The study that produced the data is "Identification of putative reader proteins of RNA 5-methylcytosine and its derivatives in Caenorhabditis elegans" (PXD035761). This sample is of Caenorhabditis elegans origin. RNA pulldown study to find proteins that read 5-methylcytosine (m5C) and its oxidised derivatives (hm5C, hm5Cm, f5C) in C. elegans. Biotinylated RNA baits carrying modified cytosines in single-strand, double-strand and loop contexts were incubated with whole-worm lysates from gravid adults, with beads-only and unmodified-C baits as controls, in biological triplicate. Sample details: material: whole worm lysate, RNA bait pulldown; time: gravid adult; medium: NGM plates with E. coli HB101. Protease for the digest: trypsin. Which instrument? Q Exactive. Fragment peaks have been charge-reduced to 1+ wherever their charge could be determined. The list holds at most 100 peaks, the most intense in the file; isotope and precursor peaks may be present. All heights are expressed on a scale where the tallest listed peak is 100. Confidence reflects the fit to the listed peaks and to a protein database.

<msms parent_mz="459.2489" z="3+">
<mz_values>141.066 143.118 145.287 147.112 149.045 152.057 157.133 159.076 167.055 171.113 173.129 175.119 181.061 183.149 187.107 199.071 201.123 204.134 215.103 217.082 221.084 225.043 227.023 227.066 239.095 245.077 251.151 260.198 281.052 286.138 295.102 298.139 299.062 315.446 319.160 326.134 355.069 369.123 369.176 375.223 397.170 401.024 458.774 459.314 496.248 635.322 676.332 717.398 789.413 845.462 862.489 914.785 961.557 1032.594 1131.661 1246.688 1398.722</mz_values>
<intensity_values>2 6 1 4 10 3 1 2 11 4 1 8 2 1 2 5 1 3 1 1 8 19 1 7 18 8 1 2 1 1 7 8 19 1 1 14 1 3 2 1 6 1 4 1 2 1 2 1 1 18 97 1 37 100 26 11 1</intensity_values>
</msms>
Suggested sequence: EDVAVPIRGYTR, 99%
Modifications: none; Backbone bonds with an ion: 7 of 11; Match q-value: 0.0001; Protein match: Lipoamide acyltransferase component of branched-chain alpha-keto acid dehydrogenase complex, mitochondrial (dbt-1, Q23571); Neutral mass: 1374.725 Da
Fragment ions: y9 at 1032.594, y7 at 862.489, y8 at 961.557, y10 at 1131.661, y7-NH3 at 845.462, b3-H2O at 326.134, y11 at 1246.688, y1 at 175.119, b2 at 245.077, b2-H2O at 227.066, int VA-CO at 143.118, b4-H2O at 397.170, int VA at 171.113, y4 at 496.248, int DV-CO at 187.107, a2 at 217.082, y5-NH3 at 635.322, int DVA at 286.138, int DV at 215.103